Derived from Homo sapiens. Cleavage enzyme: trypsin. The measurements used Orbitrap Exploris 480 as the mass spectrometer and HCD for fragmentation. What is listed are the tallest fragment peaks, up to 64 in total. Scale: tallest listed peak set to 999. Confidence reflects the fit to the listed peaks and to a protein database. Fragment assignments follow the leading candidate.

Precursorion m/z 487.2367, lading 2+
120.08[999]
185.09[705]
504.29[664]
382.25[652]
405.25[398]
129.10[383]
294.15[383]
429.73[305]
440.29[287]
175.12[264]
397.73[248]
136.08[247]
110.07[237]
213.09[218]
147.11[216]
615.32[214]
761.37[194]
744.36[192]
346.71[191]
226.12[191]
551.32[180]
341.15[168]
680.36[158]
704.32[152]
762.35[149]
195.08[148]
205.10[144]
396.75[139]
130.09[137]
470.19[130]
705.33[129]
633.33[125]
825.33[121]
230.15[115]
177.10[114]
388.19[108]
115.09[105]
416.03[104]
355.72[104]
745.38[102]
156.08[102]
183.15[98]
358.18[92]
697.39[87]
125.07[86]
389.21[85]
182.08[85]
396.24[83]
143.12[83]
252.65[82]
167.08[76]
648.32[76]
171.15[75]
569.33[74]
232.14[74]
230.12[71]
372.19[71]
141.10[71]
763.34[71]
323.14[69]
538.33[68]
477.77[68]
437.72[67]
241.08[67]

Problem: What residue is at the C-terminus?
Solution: Lysine [K].

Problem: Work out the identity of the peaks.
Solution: {"147.11": "y_1+ +K", "294.15": "y_2+ +M[+15.9949]", "504.29": "y_4+ +PI", "252.65": "y_4++", "633.33": "y_5+ +E", "429.73": "y_7++ +PQ", "213.09": "b_2+ +DP", "341.15": "b_3+ +Q", "470.19": "b_4+ +E", "129.10": "y_1-H2O+", "130.09": "y_1-NH3+", "230.15": "y_2-CH4SO+", "440.29": "y_4-CH4SO+", "615.32": "y_5-H2O+", "697.39": "y_6-CH4SO+", "744.36": "y_6-NH3+", "372.19": "y_6-H2O++", "397.73": "y_7-CH4SO++", "195.08": "b_2-H2O+", "323.14": "b_3-H2O+", "185.09": "a_2+", "358.18": "int PIM[+15.9949]"}

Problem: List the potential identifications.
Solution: DPQEPIM[+15.9949]K (secure)

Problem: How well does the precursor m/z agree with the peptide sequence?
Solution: m/z calculated: 487.2366. Resulting error: +0.2 ppm.

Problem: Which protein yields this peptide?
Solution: Delta-1-pyrroline-5-carboxylate dehydrogenase, mitochondrial (ALDH4A1, P30038), residues 438 to 445.

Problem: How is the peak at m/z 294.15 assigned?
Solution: The m/z 294.15 peak is y_2+, meaning the last 2 residues (MK), charge 1+.

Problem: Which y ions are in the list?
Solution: y1, y2, y4, y5 and y7.